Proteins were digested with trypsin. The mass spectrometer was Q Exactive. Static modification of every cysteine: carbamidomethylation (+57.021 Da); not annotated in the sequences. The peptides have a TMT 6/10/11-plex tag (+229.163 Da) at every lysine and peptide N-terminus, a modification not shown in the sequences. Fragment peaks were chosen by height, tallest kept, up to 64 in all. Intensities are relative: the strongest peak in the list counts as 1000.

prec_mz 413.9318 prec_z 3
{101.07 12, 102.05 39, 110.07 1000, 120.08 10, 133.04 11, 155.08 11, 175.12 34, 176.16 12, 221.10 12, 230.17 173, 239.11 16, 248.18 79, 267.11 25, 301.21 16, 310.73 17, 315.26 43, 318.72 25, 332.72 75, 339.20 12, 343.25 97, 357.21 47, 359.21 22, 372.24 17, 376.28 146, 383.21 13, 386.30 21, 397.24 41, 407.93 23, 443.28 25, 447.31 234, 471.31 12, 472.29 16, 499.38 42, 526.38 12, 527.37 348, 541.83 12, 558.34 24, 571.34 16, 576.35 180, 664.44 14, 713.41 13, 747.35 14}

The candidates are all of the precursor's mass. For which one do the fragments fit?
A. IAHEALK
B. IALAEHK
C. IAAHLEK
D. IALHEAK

D, that is, IALHEAK.

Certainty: 98%
Peak labels:
110.07	imm H
527.37	b3
447.31	y2
576.35	y3
230.17	tag ion
376.28	y1
343.25	b1
332.72	b4++
357.21	y4++
315.26	a1
499.38	a3
397.24	b5++
102.05	imm E
267.11	HE internal
558.34	y3-H2O
407.93	parent-H2O+++
386.30	a2
239.11	HE-CO internal
664.44	b4
713.41	y4